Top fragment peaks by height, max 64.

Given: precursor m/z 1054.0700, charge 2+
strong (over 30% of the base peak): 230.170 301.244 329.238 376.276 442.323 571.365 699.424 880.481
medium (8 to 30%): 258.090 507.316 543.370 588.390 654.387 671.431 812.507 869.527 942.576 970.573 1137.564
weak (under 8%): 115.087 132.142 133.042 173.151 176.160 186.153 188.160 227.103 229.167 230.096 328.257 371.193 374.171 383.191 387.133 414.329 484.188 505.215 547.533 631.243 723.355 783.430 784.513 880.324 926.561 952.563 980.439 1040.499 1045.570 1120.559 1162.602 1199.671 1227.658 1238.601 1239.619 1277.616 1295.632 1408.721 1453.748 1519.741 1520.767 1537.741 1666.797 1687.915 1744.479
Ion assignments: 376.276 -> y1; 507.316 -> y2; 654.387 -> y3; 783.430 -> y4; 880.481 -> y5; 1040.499 -> y6; 1137.564 -> y7; 1238.601 -> y8; 1295.632 -> y9; 1408.721 -> y10; 329.238 -> b1; 442.323 -> b2; 571.365 -> b3; 699.424 -> b4; 812.507 -> b5; 869.527 -> b6; 970.573 -> b7; 1227.658 -> b9; 1453.748 -> b11; 1277.616 -> y9-H2O; 1519.741 -> y11-NH3; 952.563 -> b7-H2O; 301.244 -> a1; 414.329 -> a2; 543.370 -> a3; 671.431 -> a4; 784.513 -> a5; 942.576 -> a7; 1199.671 -> a9; 227.103 -> int PE; 230.096 -> int PC(cam)-CO; 258.090 -> int PC(cam); 371.193 -> int IEQ; 374.171 -> int PEF; 387.133 -> int C(cam)PE; 484.188 -> int PC(cam)PE; 505.215 -> int PEFM; 133.042 -> C(cam) immonium; 230.170 -> intact tag
Proposed sequence: (tmt)-VIEQLGTPC(cam)PEFMK(tmt) (99%)
Modifications: a TMT 6/10/11-plex tag on the N-terminus, carbamidomethylation on C9 and a TMT 6/10/11-plex tag on K14 | Formula: C89[13C]8H157N19[15N]2O26S2 | Calculated monoisotopic mass: 2106.1259 Da | Bond coverage: 13 of 13 | Residues the ladder does not order: none

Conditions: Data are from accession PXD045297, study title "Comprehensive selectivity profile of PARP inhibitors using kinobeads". The origin of the sample is Homo sapiens. Sample details: material: lysate mix of HEK293, K-562, HepG2 cells and placenta; method: kinobeads pull-down, TMT labelled. The digest was prepared with trypsin.